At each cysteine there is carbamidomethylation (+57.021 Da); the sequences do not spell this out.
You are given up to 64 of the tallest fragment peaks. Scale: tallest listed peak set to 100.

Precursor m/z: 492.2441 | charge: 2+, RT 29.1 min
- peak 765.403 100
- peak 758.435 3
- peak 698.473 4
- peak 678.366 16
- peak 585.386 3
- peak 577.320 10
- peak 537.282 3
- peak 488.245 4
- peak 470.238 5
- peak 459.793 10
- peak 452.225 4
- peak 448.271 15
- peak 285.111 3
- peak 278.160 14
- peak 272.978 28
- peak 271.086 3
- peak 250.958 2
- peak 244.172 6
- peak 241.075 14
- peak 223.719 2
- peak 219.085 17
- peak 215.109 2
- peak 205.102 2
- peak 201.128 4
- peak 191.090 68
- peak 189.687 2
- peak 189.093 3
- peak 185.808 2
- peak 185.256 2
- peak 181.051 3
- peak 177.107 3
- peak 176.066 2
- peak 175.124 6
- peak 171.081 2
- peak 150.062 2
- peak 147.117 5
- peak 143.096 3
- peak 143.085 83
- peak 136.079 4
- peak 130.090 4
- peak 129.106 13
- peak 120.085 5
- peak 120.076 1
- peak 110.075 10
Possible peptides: {"M[+15.9949]ASTSTTIR": 0.90}
Calculated mass: 982.4753 Da
Error: -1.7 ppm
Cleavages seen: 3 of 8
Measured neutral mass: 982.474 Da
Matched peaks:
- peak 765.403 100 "y7"
- peak 758.435 3 "unknown"
- peak 698.473 4 "unknown"
- peak 678.366 16 "y6"
- peak 585.386 3 "unknown"
- peak 577.320 10 "y5"
- peak 537.282 3 "unknown"
- peak 488.245 4 "unknown"
- peak 470.238 5 "unknown"
- peak 459.793 10 "unknown"
- peak 452.225 4 "unknown"
- peak 448.271 15 "unknown"
- peak 285.111 3 "unknown"
- peak 278.160 14 "unknown"
- peak 272.978 28 "unknown"
- peak 271.086 3 "unknown"
- peak 250.958 2 "unknown"
- peak 244.172 6 "unknown"
- peak 241.075 14 "unknown"
- peak 223.719 2 "unknown"
- peak 219.085 17 "unknown"
- peak 215.109 2 "unknown"
- peak 205.102 2 "unknown"
- peak 201.128 4 "unknown"
- peak 191.090 68 "unknown"
- peak 189.687 2 "unknown"
- peak 189.093 3 "unknown"
- peak 185.808 2 "unknown"
- peak 185.256 2 "unknown"
- peak 181.051 3 "unknown"
- peak 177.107 3 "unknown"
- peak 176.066 2 "unknown"
- peak 175.124 6 "unknown"
- peak 171.081 2 "unknown"
- peak 150.062 2 "unknown"
- peak 147.117 5 "unknown"
- peak 143.096 3 "unknown"
- peak 143.085 83 "unknown"
- peak 136.079 4 "unknown"
- peak 130.090 4 "unknown"
- peak 129.106 13 "unknown"
- peak 120.085 5 "unknown"
- peak 120.076 1 "unknown"
- peak 110.075 10 "unknown"

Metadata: Sample from Homo sapiens. enzyme=trypsin. Method used for fragmentation: HCD.